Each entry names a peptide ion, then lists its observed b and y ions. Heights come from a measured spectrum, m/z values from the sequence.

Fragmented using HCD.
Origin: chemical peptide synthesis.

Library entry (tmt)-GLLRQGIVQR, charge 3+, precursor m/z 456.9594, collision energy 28
597.880 <100> (b9++) | 533.850 <100> (b8++) | 335.234 <50> (b4++) | 175.119 <50> (y1+)

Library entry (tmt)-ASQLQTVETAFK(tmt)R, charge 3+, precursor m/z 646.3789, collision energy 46
1421.831 <3> (y10+) | 1308.747 <5> (y9+) | 1187.647 <2> (b9+) | 1180.689 <10> (y8+) | 1086.599 <3> (b8+)
1079.641 <6> (y7+) | 980.573 <10> (y6+) | 957.557 <3> (b7+) | 858.488 <10> (b6+) | 851.530 <11> (y5+)
757.441 <24> (b5+) | 750.482 <4> (y4+) | 679.445 <4> (y3+) | 629.382 <44> (b4+) | 590.848 <1> (y8++)
540.324 <2> (y7++) | 532.377 <4> (y2+) | 516.298 <100> (b3+) | 426.269 <9> (y5++) | 388.239 <33> (b2+)
375.745 <2> (y4++) | 301.207 <26> (b1+) | 266.692 <1> (y2++) | 175.119 <37> (y1+)

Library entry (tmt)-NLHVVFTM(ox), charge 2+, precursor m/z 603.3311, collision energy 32
1040.609 <2> (b7+) | 939.561 <18> (b6+) | 792.493 <58> (b5+) | 693.424 <78> (b4+) | 594.356 <100> (b3+)
520.808 <7> (b7++) | 513.238 <3> (y4+) | 470.284 <19> (b6++) | 457.297 <27> (b2+) | 414.169 <18> (y3+)
396.750 <68> (b5++) | 347.216 <99> (b4++) | 344.213 <7> (b1+) | 267.101 <52> (y2+) | 166.053 <39> (y1+)

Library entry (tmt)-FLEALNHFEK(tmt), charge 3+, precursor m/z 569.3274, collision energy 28
917.529 <17> (b6+) | 903.489 <2> (y5+) | 803.486 <15> (b5+) | 789.446 <7> (y4+) | 690.402 <13> (b4+)
665.853 <7> (b9++) | 665.372 <1> (y9++) | 652.387 <46> (y3+) | 619.365 <10> (b3+) | 601.332 <15> (b8++)
544.309 <16> (y7++) | 527.798 <75> (b7++) | 508.790 <4> (y6++) | 505.318 <77> (y2+) | 490.323 <4> (b2+)
452.248 <35> (y5++) | 395.226 <100> (y4++) | 377.239 <4> (b1+) | 376.276 <36> (y1+) | 326.697 <3> (y3++)

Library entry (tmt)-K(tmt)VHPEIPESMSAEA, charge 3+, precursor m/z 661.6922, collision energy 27
1162.735 <7> (b6+) | 1049.651 <1> (b5+) | 947.511 <2> (b13++) | 882.990 <23> (b12++) | 847.471 <29> (b11++)
823.555 <9> (b3+) | 821.335 <2> (y8+) | 803.955 <26> (b10++) | 738.435 <45> (b9++) | 694.919 <34> (b8++)
686.497 <1> (b2+) | 630.397 <3> (b7++) | 587.428 <1> (b1+) | 581.871 <100> (b6++) | 525.329 <23> (b5++)
412.281 <11> (b3++) | 377.167 <3> (y4+) | 290.135 <5> (y3+) | 219.098 <11> (y2+)

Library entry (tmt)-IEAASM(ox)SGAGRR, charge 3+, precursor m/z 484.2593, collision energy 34
848.439 <5> (b6+) | 701.403 <57> (b5+) | 638.829 <25> (b11++) | 614.371 <100> (b4+) | 603.332 <34> (y6+)
554.762 <17> (y11++) | 543.334 <73> (b3+) | 516.300 <28> (y5+) | 490.241 <22> (y10++) | 472.297 <44> (b2+)
459.279 <22> (y4+) | 419.203 <11> (y8++) | 388.242 <15> (y3+) | 375.687 <11> (y7++) | 343.254 <21> (b1+)
302.170 <49> (y6++) | 258.654 <35> (y5++) | 230.143 <6> (y4++) | 194.624 <4> (y3++) | 175.119 <98> (y1+)
166.114 <3> (y2++)

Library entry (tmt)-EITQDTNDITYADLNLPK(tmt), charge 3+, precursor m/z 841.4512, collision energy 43
1259.632 <2> (b9+) | 1146.548 <25> (b8+) | 1031.521 <4> (b7+) | 928.567 <2> (y6+) | 917.478 <7> (b6+)
816.430 <27> (b5+) | 813.540 <2> (y5+) | 701.403 <17> (b4+) | 700.456 <6> (y4+) | 586.413 <5> (y3+)
573.345 <19> (b3+) | 473.328 <100> (y2+) | 472.297 <25> (b2+) | 376.276 <27> (y1+) | 359.213 <26> (b1+)
237.168 <2> (y2++)

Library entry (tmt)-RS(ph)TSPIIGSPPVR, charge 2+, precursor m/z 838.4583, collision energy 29
1290.645 <14> (y12+) | 1123.647 <50> (y11+) | 1022.599 <38> (y10+) | 951.486 <10> (b6+) | 935.567 <72> (y9+)
751.402 <14> (b12++) | 725.430 <16> (y7+) | 612.346 <30> (y6+) | 555.325 <17> (y5+) | 476.247 <8> (b6++)
468.293 <93> (y4+) | 386.271 <100> (b1+) | 371.240 <13> (y3+) | 175.119 <98> (y1+)